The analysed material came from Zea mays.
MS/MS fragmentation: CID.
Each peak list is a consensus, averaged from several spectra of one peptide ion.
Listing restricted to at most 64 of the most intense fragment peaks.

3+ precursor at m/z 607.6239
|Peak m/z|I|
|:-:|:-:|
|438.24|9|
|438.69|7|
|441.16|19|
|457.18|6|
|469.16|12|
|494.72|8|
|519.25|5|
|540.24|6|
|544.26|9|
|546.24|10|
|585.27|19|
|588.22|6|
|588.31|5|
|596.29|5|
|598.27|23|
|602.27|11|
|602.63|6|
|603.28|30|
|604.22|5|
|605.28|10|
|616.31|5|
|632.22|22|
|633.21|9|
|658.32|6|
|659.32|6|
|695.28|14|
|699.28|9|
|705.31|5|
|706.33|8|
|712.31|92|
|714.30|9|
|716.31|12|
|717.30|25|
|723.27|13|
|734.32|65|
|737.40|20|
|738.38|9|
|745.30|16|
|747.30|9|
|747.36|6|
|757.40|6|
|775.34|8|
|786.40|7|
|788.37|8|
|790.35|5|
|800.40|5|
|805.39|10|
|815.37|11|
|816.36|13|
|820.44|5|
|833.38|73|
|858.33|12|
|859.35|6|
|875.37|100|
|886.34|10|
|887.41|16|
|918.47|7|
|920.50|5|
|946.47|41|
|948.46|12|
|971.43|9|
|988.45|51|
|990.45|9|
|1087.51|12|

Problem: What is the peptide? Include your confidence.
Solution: KNWSSMVLYNC(+57.02)GHPK
Estimated confidence: 0.99

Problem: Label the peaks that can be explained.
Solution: 438.24 (y4), 598.27 (y5), 712.31 (y6), 875.37 (y7), 988.45 (y8), 494.72 (y8²⁺), 1087.51 (y9), 544.26 (y9²⁺), 603.28 (b5), 734.32 (b6), 833.38 (b7), 946.47 (b8), 695.28 (y6-NH3), 858.33 (y7-NH3), 971.43 (y8-NH3), 585.27 (b5-H2O), 716.31 (b6-H2O), 815.37 (b7-H2O), 816.36 (b7-NH3), 706.33 (a6), 805.39 (a7), 918.47 (a8), 469.16 (internal NC(+57.02)GH)